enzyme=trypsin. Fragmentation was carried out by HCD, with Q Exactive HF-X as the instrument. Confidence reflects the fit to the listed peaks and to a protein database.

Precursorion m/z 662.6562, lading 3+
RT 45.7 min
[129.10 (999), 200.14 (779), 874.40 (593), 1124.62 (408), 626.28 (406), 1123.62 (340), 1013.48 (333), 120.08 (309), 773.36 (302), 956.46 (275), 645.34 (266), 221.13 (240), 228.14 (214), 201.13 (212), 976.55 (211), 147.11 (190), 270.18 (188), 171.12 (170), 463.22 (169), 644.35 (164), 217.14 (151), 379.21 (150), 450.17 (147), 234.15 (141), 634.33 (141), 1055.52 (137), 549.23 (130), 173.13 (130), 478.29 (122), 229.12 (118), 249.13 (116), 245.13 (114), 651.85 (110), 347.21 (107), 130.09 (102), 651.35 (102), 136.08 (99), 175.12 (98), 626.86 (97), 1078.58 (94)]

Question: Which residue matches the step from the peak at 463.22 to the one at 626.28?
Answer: The residue matching the gap of 163.06 is tyrosine (Y), residue mass 163.06.

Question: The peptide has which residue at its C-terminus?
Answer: Lysine (K).

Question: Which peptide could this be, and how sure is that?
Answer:
1. LQHVFTDN(deam)GVTFYNDSK: 95%

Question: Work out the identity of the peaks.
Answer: 129.10 is y1-H2O | 874.40 is y7 | 626.28 is y5 | 1013.48 is b9 | 120.08 is immonium F | 773.36 is y6 | 956.46 is b8 | 147.11 is y1 | 463.22 is y4 | 379.21 is b3 | 234.15 is y2 | 478.29 is b4 | 130.09 is y1-NH3 | 136.08 is immonium Y

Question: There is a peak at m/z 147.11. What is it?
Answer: m/z 147.11 is labelled y1, which refers to the last residue (K), charge 1+.

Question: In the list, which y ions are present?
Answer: y1, y2, y4, y5, y6 and y7.

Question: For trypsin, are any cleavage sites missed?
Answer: Count: 0.

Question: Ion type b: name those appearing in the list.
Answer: b3, b4, b8 and b9.